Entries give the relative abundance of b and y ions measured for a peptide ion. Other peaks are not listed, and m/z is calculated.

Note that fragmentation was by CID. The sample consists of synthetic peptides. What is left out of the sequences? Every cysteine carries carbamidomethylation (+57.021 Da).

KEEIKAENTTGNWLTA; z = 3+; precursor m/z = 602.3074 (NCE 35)
191.103	41	y2
194.097	1	b3^2
258.145	5	b2
304.187	7	y3
350.205	2	b6^2
387.187	5	b3
414.727	13	b7^2
490.266	10	y4
500.271	26	b4
522.272	26	b9^2
572.796	999	b10^2
604.309	1	y5
628.366	8	b5
653.325	7	y12^2
658.328	46	b12^2
661.330	7	y6
699.404	6	b6
751.368	159	b13^2
762.378	8	y7
774.389	12	y14^2
807.910	824	b14^2
828.446	8	b7
838.910	38	y15^2
858.434	113	b15^2
863.426	3	y8
942.489	3	b8
977.469	12	y9
1043.537	2	b9
1106.511	1	y10
1177.548	1	y11
1201.606	1	b11

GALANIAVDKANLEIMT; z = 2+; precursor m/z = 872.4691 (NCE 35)
251.106	11	y2
313.187	9	b4
364.190	26	y3
427.230	10	b5
460.250	1	y8^2
477.274	2	b10^2
493.233	59	y4
540.314	55	b6
567.297	9	y10^2
569.814	25	b12^2
606.317	31	y5
611.351	16	b7
626.356	56	b13^2
659.358	5	y12^2
690.878	656	b14^2
710.420	108	b8
716.379	14	y13^2
720.360	34	y6
747.420	999	b15^2
751.898	14	y14^2
791.397	34	y7
808.440	31	y15^2
812.940	430	b16^2
825.446	77	b9
843.958	107	y16^2
919.492	29	y8
953.541	47	b10
1024.579	76	b11
1034.519	69	y9
1133.587	50	y10
1138.621	111	b12
1204.624	81	y11
1251.706	211	b13
1317.708	12	y12
1380.748	214	b14
1431.751	10	y13
1493.832	133	b15
1502.788	2	y14

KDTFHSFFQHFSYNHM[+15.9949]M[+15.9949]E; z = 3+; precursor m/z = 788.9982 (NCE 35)
244.129	59	b2
290.099	6	y4^2
295.096	137	y2
315.156	10	b5^2
345.177	22	b3
347.120	16	y5^2
428.652	33	y6^2
432.206	38	b7^2
442.131	158	y3
472.168	35	y7^2
492.245	94	b4
569.769	134	b9^2
579.190	146	y4
614.232	231	y9^2
629.304	405	b5
638.299	468	b10^2
678.261	84	y10^2
693.233	165	y5
711.833	999	b11^2
716.336	505	b6
751.795	388	y11^2
755.349	337	b12^2
825.329	103	y12^2
836.881	128	b13^2
856.296	162	y6
863.405	84	b7
868.845	223	y13^2
893.902	224	b14^2
937.375	248	y14^2
943.328	521	y7
962.432	539	b15^2
1010.473	193	b8
1035.949	226	b16^2
1061.433	436	y16^2
1090.397	374	y8
1109.467	91	b17^2
1118.946	315	y17^2
1138.532	226	b9
1227.456	111	y9
1275.591	51	b10
1355.514	4	y10
1422.659	2	b11
1502.583	3	y11
1509.691	4	b12
1736.683	7	y13
1786.797	3	b14

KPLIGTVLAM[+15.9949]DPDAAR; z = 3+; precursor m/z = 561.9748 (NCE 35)
159.100	3	y3^2
170.123	7	b3^2
175.119	42	y1
226.155	183	b2
246.156	47	y2
255.176	6	b5^2
265.140	144	y5^2
317.193	62	y3
322.654	70	y6^2
339.239	36	b3
355.234	54	b7^2
396.171	280	y7^2
411.776	94	b8^2
431.690	651	y8^2
432.220	651	y4
447.295	170	b9^2
452.323	174	b4
488.232	309	y9^2
509.345	62	b5
520.812	406	b10^2
529.273	999	y5
537.766	129	y10^2
578.326	718	b11^2
588.290	17	y11^2
610.392	80	b6
616.801	64	y12^2
626.852	44	b12^2
644.300	694	y6
673.343	45	y13^2
684.366	185	b13^2
709.461	353	b7
729.885	715	y14^2
755.403	79	b15^2
778.411	27	y15^2
791.335	711	y7
822.545	388	b8
862.372	351	y8
893.582	276	b9
975.456	35	y9
1040.617	41	b10
1155.644	96	b11

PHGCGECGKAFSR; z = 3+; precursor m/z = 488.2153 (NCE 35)
175.119	5	y1
205.113	2	y3^2
235.119	264	b2
240.632	5	y4^2
255.100	1	b5^2
262.151	12	y2
292.140	15	b3
304.679	11	y5^2
319.621	3	b6^2
333.190	11	y6^2
399.637	13	b7^2
409.219	42	y3
413.205	215	y7^2
452.171	44	b4
477.727	13	y8^2
480.257	98	y4
492.195	2	b9^2
506.237	24	y9^2
509.193	4	b5
527.713	12	b10^2
586.253	101	y10^2
601.247	7	b11^2
608.352	19	y5
614.763	999	y11^2
638.235	61	b6
644.763	9	b12^2
665.373	21	y6
683.293	102	y12^2
798.266	16	b7
825.404	16	y7
855.287	15	b8
954.446	2	y8
983.382	2	b9
1011.468	1	y9
1054.419	1	b10
1171.498	1	y10
1228.520	1	y11

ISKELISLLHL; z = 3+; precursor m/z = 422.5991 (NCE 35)
132.102	11	y1
165.113	2	b3^2
191.626	2	y3^2
201.123	86	b2
248.168	38	y4^2
269.161	40	y2
286.176	36	b5^2
291.684	244	y5^2
342.718	428	b6^2
348.226	86	y6^2
382.245	243	y3
386.234	63	b7^2
442.776	18	b8^2
458.261	37	b4
469.289	15	y8^2
495.329	155	y4
499.318	2	b9^2
533.337	232	y9^2
567.848	167	b10^2
571.345	269	b5
576.853	905	y10^2
582.361	999	y5
684.429	139	b6
695.445	24	y6
771.461	30	b7
808.529	5	y7
884.545	9	b8
937.572	6	y8

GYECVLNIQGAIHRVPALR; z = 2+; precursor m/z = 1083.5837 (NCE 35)
350.135	29	b3
359.240	33	y3
456.293	999	y4
510.165	93	b4
516.825	39	y9^2
545.336	109	y10^2
555.361	636	y5
609.234	228	b5
609.365	228	y11^2
665.907	99	y12^2
711.462	185	y6
722.318	217	b6
728.356	127	b13^2
806.407	236	b14^2
829.005	329	y15^2
836.361	147	b7
848.521	179	y7
855.941	555	b15^2
904.467	301	b16^2
939.986	121	b17^2
949.445	287	b8
961.605	237	y8
973.541	389	y17^2
996.528	225	b18^2
1032.642	123	y9
1055.073	413	y18^2
1077.503	40	b9
1089.664	87	y10
1134.525	18	b10
1205.562	52	b11
1217.723	152	y11
1318.646	20	b12
1330.807	77	y12
1444.849	66	y13
1455.705	297	b13
1557.934	60	y14
1611.806	324	b14
1657.002	14	y15
1710.874	608	b15
1878.964	67	b17
1992.048	499	b18

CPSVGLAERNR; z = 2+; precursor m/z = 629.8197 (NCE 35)
258.091	62	b2
289.162	96	y2
323.175	10	y5^2
345.123	114	b3
379.717	13	y6^2
408.228	126	y7^2
444.191	59	b4
445.263	233	y3
457.762	77	y8^2
485.742	112	b9^2
501.213	999	b5
501.278	999	y9^2
542.764	134	b10^2
549.804	128	y10^2
574.306	48	y4
614.297	156	b6
645.343	49	y5
685.334	51	b7
758.427	69	y6
814.376	96	b8
815.448	172	y7
914.517	31	y8
970.477	71	b9
1001.549	47	y9
1084.520	185	b10

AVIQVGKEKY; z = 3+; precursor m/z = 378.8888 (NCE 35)
171.113	75	b2
182.081	20	y1
220.113	1	y3^2
284.160	5	y4^2
284.197	5	b3
310.176	34	y2
312.671	3	y5^2
348.724	4	b7^2
362.205	10	y6^2
412.255	1	b4
413.245	2	b8^2
426.235	22	y7^2
439.219	3	y3
477.293	23	b9^2
482.777	999	y8^2
511.324	4	b5
532.311	24	y9^2
567.314	1	y4
568.345	1	b6
624.335	3	y5
696.440	1	b7
723.404	4	y6
825.483	1	b8
851.462	1	y7

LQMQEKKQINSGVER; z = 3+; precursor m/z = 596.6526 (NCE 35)
175.119	8	y1
202.119	1	y3^2
242.150	108	b2
274.145	2	y5^2
304.162	10	y2
331.167	2	y6^2
373.190	17	b3
403.230	10	y3
443.744	17	b7^2
451.738	8	y8^2
460.251	47	y4
501.249	12	b4
507.774	28	b8^2
547.283	97	y5
564.316	79	b9^2
579.833	162	y10^2
621.337	18	b10^2
630.292	23	b5
644.354	68	y11^2
661.326	153	y6
664.853	7	b11^2
693.364	5	b12^2
708.384	106	y12^2
742.898	9	b13^2
758.387	14	b6
773.904	999	y13^2
774.410	999	y7
807.419	36	b14^2
837.933	37	y14^2
886.482	72	b7
902.469	40	y8
1014.540	5	b8
1030.564	16	y9
1127.624	2	b9
1158.659	3	y10
1241.667	2	b10
1287.702	3	y11
1328.699	1	b11
1385.721	1	b12
1415.760	1	y12

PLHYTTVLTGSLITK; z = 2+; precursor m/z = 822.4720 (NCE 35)
248.160	25	y2
348.203	141	b3
360.219	2	y7^2
361.245	33	y3
463.261	4	b8^2
466.295	10	y9^2
474.329	24	y4
511.266	90	b4
542.295	16	b10^2
561.361	58	y5
567.342	23	y11^2
585.811	11	b11^2
612.314	117	b5
618.382	192	y6
642.353	29	b12^2
713.362	88	b6
717.404	999	y13^2
719.430	272	y7
749.419	95	b14^2
773.946	55	y14^2
832.514	239	y8
925.514	151	b8
931.582	178	y9
1026.562	126	b9
1032.630	242	y10
1083.583	39	b10
1133.678	470	y11
1170.615	39	b11
1283.699	29	b12
1296.741	487	y12
1396.783	91	b13
1433.800	49	y13
1497.831	30	b14
1546.884	3	y14

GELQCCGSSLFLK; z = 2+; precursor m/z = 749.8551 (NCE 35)
260.197	141	y2
300.155	80	b3
376.221	5	y7^2
407.265	287	y3
428.214	84	b4
456.236	18	y8^2
520.349	143	y4
536.252	37	y9^2
588.245	127	b5
600.281	387	y10^2
607.381	228	y5
656.823	999	y11^2
694.413	115	y6
721.344	101	y12^2
805.297	38	b7
892.329	116	b8
911.466	415	y8
979.361	52	b9
1071.496	961	y9
1092.445	175	b10
1199.555	164	y10
1239.513	233	b11
1312.639	29	y11
1352.597	238	b12

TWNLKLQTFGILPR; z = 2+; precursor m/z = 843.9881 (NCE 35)
272.172	89	y2
288.134	171	b2
385.256	173	y3
402.177	159	b3
402.242	159	y7^2
466.272	1	y8^2
493.277	2	b8^2
498.340	65	y4
515.261	147	b4
522.814	3	y9^2
555.361	199	y5
586.861	83	y10^2
595.322	3	b10^2
643.356	131	b5
643.403	131	y11^2
700.425	339	y12^2
702.430	194	y6
708.406	73	b12^2
756.440	240	b6
793.464	67	y13^2
803.477	323	y7
884.499	120	b7
931.536	590	y8
985.547	61	b8
1044.620	999	y9
1132.615	62	b9
1172.715	389	y10
1189.636	22	b10
1285.799	128	y11
1302.720	184	b11
1399.842	74	y12
1415.805	136	b12
1512.857	12	b13